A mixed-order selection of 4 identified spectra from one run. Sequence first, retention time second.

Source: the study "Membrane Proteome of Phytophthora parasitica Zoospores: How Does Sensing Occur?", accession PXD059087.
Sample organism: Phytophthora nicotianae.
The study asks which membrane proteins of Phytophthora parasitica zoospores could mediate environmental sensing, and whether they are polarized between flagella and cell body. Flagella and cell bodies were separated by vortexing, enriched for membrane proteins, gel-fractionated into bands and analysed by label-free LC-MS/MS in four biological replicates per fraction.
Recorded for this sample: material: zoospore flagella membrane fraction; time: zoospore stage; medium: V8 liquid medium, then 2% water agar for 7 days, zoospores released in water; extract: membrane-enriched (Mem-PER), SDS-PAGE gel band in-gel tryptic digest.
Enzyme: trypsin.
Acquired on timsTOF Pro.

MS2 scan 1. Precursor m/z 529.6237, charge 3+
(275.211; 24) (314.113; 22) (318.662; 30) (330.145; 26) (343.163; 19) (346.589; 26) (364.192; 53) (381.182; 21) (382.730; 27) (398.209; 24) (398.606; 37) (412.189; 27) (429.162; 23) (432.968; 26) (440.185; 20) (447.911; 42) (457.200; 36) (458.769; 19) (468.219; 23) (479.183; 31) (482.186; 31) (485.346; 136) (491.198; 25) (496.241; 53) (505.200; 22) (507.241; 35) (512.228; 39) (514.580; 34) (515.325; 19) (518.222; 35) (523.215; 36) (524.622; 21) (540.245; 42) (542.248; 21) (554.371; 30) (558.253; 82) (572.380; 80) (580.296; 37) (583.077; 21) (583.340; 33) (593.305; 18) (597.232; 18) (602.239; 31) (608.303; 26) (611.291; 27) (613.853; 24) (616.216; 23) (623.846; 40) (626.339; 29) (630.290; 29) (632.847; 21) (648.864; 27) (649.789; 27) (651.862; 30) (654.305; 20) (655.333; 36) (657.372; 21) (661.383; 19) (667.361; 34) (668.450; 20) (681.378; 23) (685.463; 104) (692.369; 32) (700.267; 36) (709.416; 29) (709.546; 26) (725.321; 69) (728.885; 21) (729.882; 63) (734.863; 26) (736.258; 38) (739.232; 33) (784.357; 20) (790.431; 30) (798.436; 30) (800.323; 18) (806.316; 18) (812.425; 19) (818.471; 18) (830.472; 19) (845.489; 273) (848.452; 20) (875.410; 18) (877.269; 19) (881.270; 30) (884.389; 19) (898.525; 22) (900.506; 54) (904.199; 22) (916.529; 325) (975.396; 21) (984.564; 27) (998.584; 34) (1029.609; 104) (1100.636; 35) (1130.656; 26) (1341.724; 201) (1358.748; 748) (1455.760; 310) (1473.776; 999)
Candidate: IDGGNTLAC[+57.0215]LSPIKK 0.99
Annotated peaks: 275.211 [y2], 485.346 [y4], 572.380 [y5], 685.463 [y6], 845.489 [y7], 916.529 [y8], 458.769 [y8 2+], 1029.609 [y9], 1130.656 [y10], 1358.748 [y13], 1473.776 [y14], 343.163 [b4], 457.200 [b5], 558.253 [b6], 554.371 [y5-H2O], 898.525 [y8-H2O], 613.853 [y11-H2O 2+], 1341.724 [y13-NH3], 1455.760 [y14-H2O], 728.885 [y14-NH3 2+], 440.185 [b5-NH3], 540.245 [b6-H2O], 654.305 [b7-NH3], 884.389 [b9-H2O]
RT (min): 24.1

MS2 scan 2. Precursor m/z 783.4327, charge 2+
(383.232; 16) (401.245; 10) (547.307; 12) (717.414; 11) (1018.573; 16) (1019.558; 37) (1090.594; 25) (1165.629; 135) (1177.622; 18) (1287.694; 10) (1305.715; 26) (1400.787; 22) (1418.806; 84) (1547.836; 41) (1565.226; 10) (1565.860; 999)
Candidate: LSTVPHVDAVASKLQ[+0.9840] 0.99
Annotated peaks: 547.307 [y5], 717.414 [y7], 1165.629 [y11], 401.245 [b4], 1019.558 [b10], 1090.594 [b11], 1177.622 [b12], 1305.715 [b13], 1418.806 [b14], 383.232 [b4-H2O], 1287.694 [b13-H2O], 1400.787 [b14-H2O], 1565.860 [precursor]
RT (min): 24.8

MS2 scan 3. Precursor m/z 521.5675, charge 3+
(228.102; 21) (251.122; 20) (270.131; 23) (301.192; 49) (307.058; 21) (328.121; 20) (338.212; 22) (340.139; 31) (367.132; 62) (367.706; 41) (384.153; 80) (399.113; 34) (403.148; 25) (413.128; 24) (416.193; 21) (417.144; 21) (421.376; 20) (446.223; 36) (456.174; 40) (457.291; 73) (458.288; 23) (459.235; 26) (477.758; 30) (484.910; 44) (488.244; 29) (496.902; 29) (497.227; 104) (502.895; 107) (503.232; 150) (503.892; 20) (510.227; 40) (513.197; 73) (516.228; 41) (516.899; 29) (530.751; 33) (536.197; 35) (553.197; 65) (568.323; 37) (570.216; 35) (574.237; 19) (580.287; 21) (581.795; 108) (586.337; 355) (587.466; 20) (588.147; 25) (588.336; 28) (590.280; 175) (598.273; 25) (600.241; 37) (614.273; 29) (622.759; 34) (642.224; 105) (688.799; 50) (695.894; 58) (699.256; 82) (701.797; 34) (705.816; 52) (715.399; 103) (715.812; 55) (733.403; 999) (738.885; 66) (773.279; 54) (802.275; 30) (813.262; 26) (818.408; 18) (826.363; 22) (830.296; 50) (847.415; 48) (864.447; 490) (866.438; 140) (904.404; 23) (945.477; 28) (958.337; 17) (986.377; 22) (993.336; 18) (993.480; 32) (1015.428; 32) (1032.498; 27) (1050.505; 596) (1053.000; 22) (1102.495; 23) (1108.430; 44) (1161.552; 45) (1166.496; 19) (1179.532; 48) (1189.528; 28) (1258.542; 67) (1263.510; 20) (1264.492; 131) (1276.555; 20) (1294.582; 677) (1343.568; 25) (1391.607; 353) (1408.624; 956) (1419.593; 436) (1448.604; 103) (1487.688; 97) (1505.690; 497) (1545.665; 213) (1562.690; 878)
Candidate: GPNDEGEMFERPGK 0.99
Annotated peaks: 301.192 [y3], 457.291 [y4], 586.337 [y5], 733.403 [y6], 864.447 [y7], 993.480 [y8], 1050.505 [y9], 1179.532 [y10], 590.280 [y10 2+], 1294.582 [y11], 1408.624 [y12], 1505.690 [y13], 384.153 [b4], 513.197 [b5], 570.216 [b6], 699.256 [b7], 830.296 [b8], 568.323 [y5-H2O], 715.399 [y6-H2O], 847.415 [y7-NH3], 488.244 [y8-H2O 2+], 1032.498 [y9-H2O], 1161.552 [y10-H2O], 1276.555 [y11-H2O], 1391.607 [y12-NH3], 1487.688 [y13-H2O], 367.132 [b4-NH3], 553.197 [b6-NH3], 813.262 [b8-NH3], 622.759 [b11-H2O 2+], 1562.690 [precursor], 456.174 [int PNDE]
RT (min): 13.0

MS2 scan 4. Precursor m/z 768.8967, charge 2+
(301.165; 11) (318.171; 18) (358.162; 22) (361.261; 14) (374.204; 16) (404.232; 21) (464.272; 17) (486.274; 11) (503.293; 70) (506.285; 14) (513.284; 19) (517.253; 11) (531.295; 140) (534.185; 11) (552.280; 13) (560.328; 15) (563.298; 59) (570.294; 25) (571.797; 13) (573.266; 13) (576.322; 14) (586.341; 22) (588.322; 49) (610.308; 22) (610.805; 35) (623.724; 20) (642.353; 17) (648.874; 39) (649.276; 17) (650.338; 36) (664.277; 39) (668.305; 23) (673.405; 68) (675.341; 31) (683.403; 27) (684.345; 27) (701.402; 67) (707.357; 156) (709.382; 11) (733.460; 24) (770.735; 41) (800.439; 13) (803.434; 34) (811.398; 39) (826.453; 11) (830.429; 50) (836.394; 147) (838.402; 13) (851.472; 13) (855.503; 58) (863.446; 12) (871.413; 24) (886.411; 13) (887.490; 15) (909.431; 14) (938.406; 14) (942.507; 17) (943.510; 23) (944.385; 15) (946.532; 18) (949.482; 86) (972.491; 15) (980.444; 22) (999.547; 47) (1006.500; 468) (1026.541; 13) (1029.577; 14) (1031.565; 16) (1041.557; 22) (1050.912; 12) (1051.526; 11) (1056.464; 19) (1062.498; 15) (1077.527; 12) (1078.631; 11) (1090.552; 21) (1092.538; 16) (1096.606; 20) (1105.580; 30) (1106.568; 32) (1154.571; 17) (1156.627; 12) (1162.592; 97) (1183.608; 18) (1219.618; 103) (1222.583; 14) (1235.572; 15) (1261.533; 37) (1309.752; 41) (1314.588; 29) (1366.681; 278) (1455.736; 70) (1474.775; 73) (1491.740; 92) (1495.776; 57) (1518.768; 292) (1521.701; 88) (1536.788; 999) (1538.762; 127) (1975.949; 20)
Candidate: GLFGGVGLQ[+0.9840]GSGIM[+15.9949]AR 0.99
Annotated peaks: 506.285 [y4], 563.298 [y5], 650.338 [y6], 707.357 [y7], 836.394 [y8], 949.482 [y9], 1006.500 [y10], 1105.580 [y11], 1162.592 [y12], 1219.618 [y13], 610.308 [y13 2+], 1366.681 [y14], 531.295 [b6], 588.322 [b7], 701.402 [b8], 830.429 [b9], 942.507 [y10-CH4SO], 675.341 [y14-NH3 2+], 513.284 [b6-H2O], 570.294 [b7-H2O], 673.405 [a8], 1536.788 [precursor]
RT (min): 31.8